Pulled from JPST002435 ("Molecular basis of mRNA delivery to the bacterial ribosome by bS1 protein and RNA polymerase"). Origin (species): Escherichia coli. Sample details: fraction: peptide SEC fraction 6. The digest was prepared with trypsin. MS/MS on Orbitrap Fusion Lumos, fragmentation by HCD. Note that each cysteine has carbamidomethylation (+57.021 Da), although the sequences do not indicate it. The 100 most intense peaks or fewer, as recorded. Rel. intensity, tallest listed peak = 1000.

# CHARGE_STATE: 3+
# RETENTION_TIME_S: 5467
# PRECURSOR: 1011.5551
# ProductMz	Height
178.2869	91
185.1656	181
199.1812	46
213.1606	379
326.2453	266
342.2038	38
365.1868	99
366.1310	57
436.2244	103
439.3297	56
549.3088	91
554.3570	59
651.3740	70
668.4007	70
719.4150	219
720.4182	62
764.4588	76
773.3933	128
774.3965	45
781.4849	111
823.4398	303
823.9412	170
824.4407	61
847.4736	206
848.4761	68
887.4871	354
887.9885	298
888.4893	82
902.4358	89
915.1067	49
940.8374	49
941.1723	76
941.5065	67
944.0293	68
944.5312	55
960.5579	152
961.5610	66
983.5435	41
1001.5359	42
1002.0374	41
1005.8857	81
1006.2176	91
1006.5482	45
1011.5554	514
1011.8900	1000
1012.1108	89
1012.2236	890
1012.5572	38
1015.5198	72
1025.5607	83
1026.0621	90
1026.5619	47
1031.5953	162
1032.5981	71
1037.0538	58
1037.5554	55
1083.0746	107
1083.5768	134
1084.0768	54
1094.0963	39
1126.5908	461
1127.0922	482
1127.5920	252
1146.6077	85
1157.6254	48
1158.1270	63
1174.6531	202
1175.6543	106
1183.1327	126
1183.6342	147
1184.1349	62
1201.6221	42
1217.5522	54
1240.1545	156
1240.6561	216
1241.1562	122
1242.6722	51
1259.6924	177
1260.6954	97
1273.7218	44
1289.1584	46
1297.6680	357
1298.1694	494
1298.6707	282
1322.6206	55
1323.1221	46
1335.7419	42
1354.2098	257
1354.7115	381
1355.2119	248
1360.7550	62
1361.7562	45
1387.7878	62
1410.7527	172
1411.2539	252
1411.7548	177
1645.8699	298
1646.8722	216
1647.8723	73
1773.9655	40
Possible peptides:
#1 VLLLDNLSDYIKPGMSVE(me)AIQGIIASMK	0.90
PTMs: methylation on E18
Chemical formula: C136H230N32O41S2
Precursor mass error: +3.2 ppm
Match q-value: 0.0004
Protein: Pole-localizer protein TmaR (tmaR, P0A8M8)
Protein positions: 42-69
Peak annotations: a2 185.17 | b2 213.16 | b3 326.25 | internal LLD 342.20 | y3 365.19 | internal SDY 366.13 | y4 436.22 | b4 439.33 | y5 549.31 | b5 554.36 | b6-NH3 651.37 | b6 668.40 | y7 719.42 | y7 13C 720.42 | b7-NH3 764.46 | b7 781.48 | y16^2+ 823.44 | y16^2+ 13C 823.94 | y16^2+ 13C2 824.44 | y8 847.47 | y8 13C 848.48 | y17^2+ 887.49 | y17^2+ 13C 887.99 | y17^2+ 13C2 888.49 | y26^3+ 940.84 | y26^3+ 13C 941.17 | y26^3+ 13C2 941.51 | y18^2+ 944.03 | y18^2+ 13C 944.53 | y9 960.56 | y9 13C 961.56 | b9 983.54 | b18^2+ 1001.54 | b18^2+ 13C 1002.04 | parent-NH3^3+ 1005.89 | parent-NH3^3+ 13C 1006.22 | parent-NH3^3+ 13C2 1006.55 | parent^3+ 1011.56 | parent^3+ 13C 1011.89 | parent^3+ 13C2 1012.22 | parent^3+ 13C3 1012.56 | y19^2+ 1025.56 | y19^2+ 13C 1026.06 | y19^2+ 13C2 1026.56 | y10 1031.60 | y10 13C 1032.60 | b19^2+ 1037.05 | b19^2+ 13C 1037.56 | y20^2+ 1083.07 | y20^2+ 13C 1083.58 | y20^2+ 13C2 1084.08 | y21^2+ 1126.59 | y21^2+ 13C 1127.09 | y21^2+ 13C2 1127.59 | b10 1146.61 | b21^2+ 1157.63 | b21^2+ 13C 1158.13 | y11 1174.65 | y11 13C 1175.65 | y22^2+ 1183.13 | y22^2+ 13C 1183.63 | y22^2+ 13C2 1184.13 | y23^2+ 1240.15 | y23^2+ 13C 1240.66 | y23^2+ 13C2 1241.16 | b23^2+ 1242.67 | b11 1259.69 | b11 13C 1260.70 | y12 1273.72 | y24-NH3^2+ 1289.16 | y24^2+ 1297.67 | y24^2+ 13C 1298.17 | y24^2+ 13C2 1298.67 | y25^2+ 1354.21 | y25^2+ 13C 1354.71 | y25^2+ 13C2 1355.21 | y13 1360.76 | y13 13C 1361.76 | b12 1387.79 | y26^2+ 1410.75 | y26^2+ 13C 1411.25 | y26^2+ 13C2 1411.75 | y16 1645.87 | y16 13C 1646.87 | y16 13C2 1647.87 | y17 1773.97